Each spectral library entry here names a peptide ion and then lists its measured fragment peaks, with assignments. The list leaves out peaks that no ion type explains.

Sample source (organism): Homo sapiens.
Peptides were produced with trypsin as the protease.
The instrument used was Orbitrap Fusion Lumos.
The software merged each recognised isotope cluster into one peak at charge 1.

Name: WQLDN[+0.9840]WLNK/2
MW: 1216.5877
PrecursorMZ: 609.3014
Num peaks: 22
86.096 9 imm. L/I
129.102 13 y1-H2O
130.086 5 y1-NH3
147.113 9 y1
159.092 100 imm. W
244.130 7 y2-NH3
261.157 20 y2
287.152 4 a2
298.121 22 b2-NH3
315.147 7 b2
344.149 8 int LDN[+0.9840]
374.242 10 y3
415.200 3 int N[+0.9840]WL
417.142 5 int DN[+0.9840]W
530.229 5 int LDN[+0.9840]W
560.325 11 y4
641.265 6 b5-NH3
675.358 4 y5
790.383 7 y6
885.457 3 y7-H2O
903.473 20 y7
1014.505 16 y8-NH3
How sure: near certain, 99%